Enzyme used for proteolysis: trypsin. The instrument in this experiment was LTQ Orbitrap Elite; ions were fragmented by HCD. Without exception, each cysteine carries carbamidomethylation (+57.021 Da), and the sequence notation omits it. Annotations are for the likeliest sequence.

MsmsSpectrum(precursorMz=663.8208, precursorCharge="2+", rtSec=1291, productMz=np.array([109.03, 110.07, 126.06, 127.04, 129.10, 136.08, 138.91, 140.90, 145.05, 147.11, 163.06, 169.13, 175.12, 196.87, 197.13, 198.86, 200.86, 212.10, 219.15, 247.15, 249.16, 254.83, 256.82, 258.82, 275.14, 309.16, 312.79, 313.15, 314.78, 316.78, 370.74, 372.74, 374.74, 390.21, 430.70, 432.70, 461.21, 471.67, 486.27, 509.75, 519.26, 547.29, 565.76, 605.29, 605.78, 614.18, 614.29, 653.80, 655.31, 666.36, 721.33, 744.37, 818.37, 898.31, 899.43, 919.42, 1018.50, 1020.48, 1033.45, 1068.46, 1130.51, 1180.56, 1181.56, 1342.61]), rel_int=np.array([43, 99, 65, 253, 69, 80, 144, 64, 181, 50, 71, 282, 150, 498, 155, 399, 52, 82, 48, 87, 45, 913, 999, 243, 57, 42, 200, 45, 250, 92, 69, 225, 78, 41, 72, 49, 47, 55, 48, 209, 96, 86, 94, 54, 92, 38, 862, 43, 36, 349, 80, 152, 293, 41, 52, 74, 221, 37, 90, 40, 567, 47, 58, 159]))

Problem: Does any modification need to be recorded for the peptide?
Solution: None to report.

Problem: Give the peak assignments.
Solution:
a2: 169.13
y1: 175.12
b2: 197.13
internal PPN: 309.16
internal PNT: 313.15
y3: 390.21
y4: 519.26
y10^2: 565.76
y11-18^2: 605.29
y11-17^2: 605.78
y11^2: 614.29
p-17^2: 655.31
y7: 818.37
y8: 919.42
y9: 1033.45
y10: 1130.51

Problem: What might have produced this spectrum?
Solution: VPPNTPSDEQSR
Est. probability: 99%
Could also be: none

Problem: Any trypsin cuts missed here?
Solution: Zero missed sites.

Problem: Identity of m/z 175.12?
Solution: m/z 175.12 corresponds to y1, i.e. the last residue (R), charge 1+.

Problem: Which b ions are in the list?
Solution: b2.